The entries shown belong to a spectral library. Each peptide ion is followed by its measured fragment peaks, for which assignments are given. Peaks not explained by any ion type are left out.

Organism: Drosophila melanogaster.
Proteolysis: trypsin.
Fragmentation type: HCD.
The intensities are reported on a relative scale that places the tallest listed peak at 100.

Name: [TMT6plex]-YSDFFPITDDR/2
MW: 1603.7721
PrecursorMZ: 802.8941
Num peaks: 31
112.087 10 Imm-R-17
120.081 47 Imm-F
136.076 17 Imm-Y
158.093 18 y1-17
175.119 100 y1
183.150 20 int PI-28
211.145 10 int PI
217.082 5 int TD
230.170 79 cleaved tag
273.120 15 y2-17
290.147 89 y2
312.193 7 int PIT
365.239 15 a1
393.234 15 b1
405.174 5 y3
427.220 7 int PITD
480.266 5 b2
489.195 7 y4-17
595.294 86 b3
699.332 9 y6-17
714.369 9 a4
716.359 18 y6
742.363 52 b4
861.437 27 a5
863.426 6 y7
889.432 48 b5
986.487 5 b6
1010.496 42 y8
1125.525 5 y9
1212.557 15 y10
1315.647 6 b9
Confidence: 0.99

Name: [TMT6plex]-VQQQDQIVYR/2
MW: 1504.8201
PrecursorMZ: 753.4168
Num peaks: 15
101.071 11 Imm-Q
136.076 22 Imm-Y
158.092 15 y1-17
175.119 36 y1
230.170 100 cleaved tag
301.244 25 a1
321.156 18 y2-17
329.239 24 b1
338.182 11 y2
372.151 16 int QQD
437.250 8 y3
457.297 23 b2
585.355 13 b3
678.392 26 y5
828.440 20 b5
Confidence: 0.99

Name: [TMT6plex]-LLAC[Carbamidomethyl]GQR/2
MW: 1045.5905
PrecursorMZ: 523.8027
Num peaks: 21
112.087 23 Imm-R-17
133.043 20 Imm-C(cam)
158.093 21 y1-17
175.119 63 y1
230.170 100 cleaved tag
286.151 5 y2-17
315.260 24 a1
343.173 5 y3-17
343.255 38 b1
346.118 9 int C[Carbamidomethyl]GQ
360.200 8 y3
456.339 43 b2
499.383 7 a3
503.204 15 y4-17
520.229 5 y4
527.377 36 b3
591.268 10 y5
659.415 10 a4
687.407 21 b4
704.352 31 y6
744.430 11 b5
Confidence: 0.99

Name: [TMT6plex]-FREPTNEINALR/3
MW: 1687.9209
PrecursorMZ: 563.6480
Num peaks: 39
112.087 15 Imm-R-17
120.081 17 Imm-F
158.093 33 y1-17
175.119 100 y1
186.088 9 int NA
230.171 13 cleaved tag
267.174 23 b2^2
271.177 15 y2-17
288.204 11 y2
299.172 8 int INA
331.696 10 b3^2
342.216 8 y3-17
359.241 13 y3
377.240 11 b1
380.222 8 b4^2
442.194 6 int EPTN
456.258 10 y4-17
473.284 36 y4
484.252 7 int REPT
487.769 20 b6^2
516.316 25 b2-17
552.289 92 b7^2
557.644 10 parent-18^3
586.369 27 y5
608.832 27 b8^2
645.358 65 b3-17
656.849 5 y11^2
665.853 77 b9^2
701.374 17 b10^2
715.413 18 y6
812.428 5 y7-17
829.456 31 y7
843.458 11 b5-17
930.501 12 y8
1027.555 38 y9
1075.579 11 a7
1086.547 7 b7-17
1103.570 11 b7
1156.600 9 y10
Confidence: 0.99

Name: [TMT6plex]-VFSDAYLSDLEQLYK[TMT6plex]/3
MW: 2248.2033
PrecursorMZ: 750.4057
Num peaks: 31
120.081 27 Imm-F
136.076 100 Imm-Y
183.113 4 int LS-18
187.072 5 int DA
201.124 17 int LS
203.067 5 int SD
214.156 7 int QL-28
215.140 8 int LE-28
229.119 8 int DL
230.171 58 cleaved tag
240.098 8 int EQ-18
242.150 4 int QL
243.135 10 int LE
258.109 8 int EQ
298.140 9 int LSD-18
301.245 5 a1
316.151 9 int LSD
329.239 17 b1
376.277 70 y1
476.308 14 b2
539.341 96 y2
652.425 27 y3
678.368 62 b4
763.458 8 y4-17
780.484 14 y4
884.475 14 a6
909.525 11 y5
912.469 81 b6
1025.555 12 b7
1227.612 22 b9
1228.617 27 b9 iso1
Confidence: 0.99

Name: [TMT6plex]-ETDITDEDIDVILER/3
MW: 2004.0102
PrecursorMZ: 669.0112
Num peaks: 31
102.055 11 Imm-E
158.093 8 y1-17
175.119 37 y1
187.108 11 int DV-28
189.087 5 int TD-28
201.123 16 int DI-28
215.103 11 int DV
215.139 10 int IT
217.082 17 int TD
227.175 6 int IL
229.118 5 int DI
230.170 28 cleaved tag
243.134 10 int LE
245.077 14 int DE
287.135 6 y2-17
304.161 10 y2
328.186 6 int IDV
331.218 7 a1
359.213 16 b1
360.104 5 int DED
400.219 7 y3-17
417.246 10 y3
460.261 5 b2
530.330 10 y4
575.288 100 b3
629.399 23 y5
688.372 8 b4
744.425 25 y6
771.413 5 b5-18
904.447 15 b6
1148.513 9 b8
Confidence: 0.99